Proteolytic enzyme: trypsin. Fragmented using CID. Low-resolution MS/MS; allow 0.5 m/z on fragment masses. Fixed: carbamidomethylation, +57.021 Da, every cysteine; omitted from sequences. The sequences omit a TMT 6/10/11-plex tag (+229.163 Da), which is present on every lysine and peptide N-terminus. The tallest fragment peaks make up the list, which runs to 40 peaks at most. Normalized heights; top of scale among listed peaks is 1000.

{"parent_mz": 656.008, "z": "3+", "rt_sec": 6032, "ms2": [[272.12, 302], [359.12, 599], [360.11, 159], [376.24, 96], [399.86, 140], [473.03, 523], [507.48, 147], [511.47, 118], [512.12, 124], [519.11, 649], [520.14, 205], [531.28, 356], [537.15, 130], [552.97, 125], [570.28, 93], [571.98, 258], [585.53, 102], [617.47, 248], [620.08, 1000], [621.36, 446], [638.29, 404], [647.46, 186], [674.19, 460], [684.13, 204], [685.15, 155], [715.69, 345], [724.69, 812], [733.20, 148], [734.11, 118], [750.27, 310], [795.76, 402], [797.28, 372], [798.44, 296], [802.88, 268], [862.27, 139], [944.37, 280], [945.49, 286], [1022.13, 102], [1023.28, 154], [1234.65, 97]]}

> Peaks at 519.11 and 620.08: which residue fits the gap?
The gap equals 100.97 and corresponds to threonine (T), which has a residue mass of 101.05.

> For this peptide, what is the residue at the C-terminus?
Arginine, R.

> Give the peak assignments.
* 272.12 = y2
* 359.12 = y3
* 519.11 = y4
* 620.08 = y5
* 733.20 = y6
* 862.27 = y7
* 1022.13 = y8
* 512.12 = y8(2+)
* 585.53 = y9(2+)
* 570.28 = b3
* 684.13 = b4
* 797.28 = b5
* 944.37 = b6
* 552.97 = b7(2+)
* 617.47 = b8(2+)
* 674.19 = b9(2+)
* 724.69 = b10(2+)
* 802.88 = y13-H2O(2+)
* 360.11 = y3 13C
* 520.14 = y4 13C

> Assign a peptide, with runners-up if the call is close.
NLLNLFCELTCSPR, probability 0.99

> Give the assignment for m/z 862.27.
It is y7 at m/z 862.27: the last 7 residues (ELTCSPR), charge 1+.

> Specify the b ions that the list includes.
b3, b4, b5, b6, b7, b8, b9 and b10.